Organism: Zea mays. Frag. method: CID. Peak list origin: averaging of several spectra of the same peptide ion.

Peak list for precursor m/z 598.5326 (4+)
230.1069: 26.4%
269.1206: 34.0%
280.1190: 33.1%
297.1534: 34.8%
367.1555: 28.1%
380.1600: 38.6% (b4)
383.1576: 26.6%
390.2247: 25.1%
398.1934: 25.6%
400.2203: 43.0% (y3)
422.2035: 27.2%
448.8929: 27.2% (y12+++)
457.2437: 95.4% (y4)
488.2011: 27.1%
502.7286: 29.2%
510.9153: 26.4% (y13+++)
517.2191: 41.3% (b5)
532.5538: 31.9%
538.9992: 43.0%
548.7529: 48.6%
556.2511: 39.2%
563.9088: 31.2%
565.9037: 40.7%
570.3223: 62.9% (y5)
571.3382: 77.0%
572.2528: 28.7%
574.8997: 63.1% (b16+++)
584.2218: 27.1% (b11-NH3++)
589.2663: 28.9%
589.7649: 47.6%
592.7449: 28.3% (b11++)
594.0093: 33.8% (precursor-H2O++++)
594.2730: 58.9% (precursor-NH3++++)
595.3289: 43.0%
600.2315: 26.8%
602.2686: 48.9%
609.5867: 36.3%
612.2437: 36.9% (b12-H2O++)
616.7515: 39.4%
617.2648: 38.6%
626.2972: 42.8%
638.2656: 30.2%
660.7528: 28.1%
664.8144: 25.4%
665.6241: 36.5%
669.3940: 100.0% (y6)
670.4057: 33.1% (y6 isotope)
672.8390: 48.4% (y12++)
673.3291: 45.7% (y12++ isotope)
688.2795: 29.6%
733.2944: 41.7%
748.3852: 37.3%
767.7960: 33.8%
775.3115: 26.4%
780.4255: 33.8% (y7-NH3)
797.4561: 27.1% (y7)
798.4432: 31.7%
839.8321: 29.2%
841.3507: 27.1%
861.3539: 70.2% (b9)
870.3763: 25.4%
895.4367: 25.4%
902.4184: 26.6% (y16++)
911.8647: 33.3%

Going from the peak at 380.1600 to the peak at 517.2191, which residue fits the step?
Delta = 137.0591; match: histidine (H) (residue mass 137.0589).

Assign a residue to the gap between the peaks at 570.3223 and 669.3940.
That is a gap of 99.0717, so it matches valine (V) (residue mass 99.0684).

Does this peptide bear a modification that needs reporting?
No.

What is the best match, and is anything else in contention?
1. GNAHHASGEWHGDHTQVIGPQR (0.99)

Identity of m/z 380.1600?
The peak at m/z 380.1600 belongs to b4, i.e. the first 4 residues (GNAH), charge 1+.

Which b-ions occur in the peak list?
b4, b5, b9, b11 and b16.